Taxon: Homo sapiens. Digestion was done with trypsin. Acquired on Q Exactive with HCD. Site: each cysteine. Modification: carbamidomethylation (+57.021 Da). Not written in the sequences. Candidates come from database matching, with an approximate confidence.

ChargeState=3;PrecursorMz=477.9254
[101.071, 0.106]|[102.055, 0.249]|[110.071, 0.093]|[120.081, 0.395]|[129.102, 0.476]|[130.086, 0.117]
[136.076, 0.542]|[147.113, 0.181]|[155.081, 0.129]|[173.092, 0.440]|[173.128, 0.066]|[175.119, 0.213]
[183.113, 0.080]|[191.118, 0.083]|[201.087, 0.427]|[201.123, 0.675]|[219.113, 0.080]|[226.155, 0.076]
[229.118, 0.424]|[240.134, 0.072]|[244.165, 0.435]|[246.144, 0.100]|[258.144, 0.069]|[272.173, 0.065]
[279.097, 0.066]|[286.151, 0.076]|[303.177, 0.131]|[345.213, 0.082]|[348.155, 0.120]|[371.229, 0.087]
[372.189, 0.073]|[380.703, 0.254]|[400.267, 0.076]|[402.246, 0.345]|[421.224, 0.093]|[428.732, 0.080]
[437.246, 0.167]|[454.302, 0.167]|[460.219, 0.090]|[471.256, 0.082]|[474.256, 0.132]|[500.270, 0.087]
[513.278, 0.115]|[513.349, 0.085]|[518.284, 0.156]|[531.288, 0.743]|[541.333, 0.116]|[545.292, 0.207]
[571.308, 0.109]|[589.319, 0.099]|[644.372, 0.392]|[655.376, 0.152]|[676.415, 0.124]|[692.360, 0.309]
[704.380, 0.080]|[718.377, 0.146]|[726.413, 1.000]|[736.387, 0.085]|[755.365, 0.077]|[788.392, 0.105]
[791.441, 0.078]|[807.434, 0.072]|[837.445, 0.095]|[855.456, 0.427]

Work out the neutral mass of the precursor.
Neutral mass = 3 × (m/z − 1.00728) = 1430.754 Da.

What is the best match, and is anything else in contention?
- (pyro)-QKKQEYLEVQR: near certain, 99%

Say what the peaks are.
175.119 → y1
303.177 → y2
402.246 → y3
531.288 → y4
644.372 → y5
807.434 → y6
240.134 → b2
788.392 → b6
286.151 → y2-NH3
513.278 → y4-H2O
101.071 → Imm-Q
102.055 → Imm-E
136.076 → Imm-Y

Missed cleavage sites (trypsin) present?
Count: 2. Location: after K2 and K3.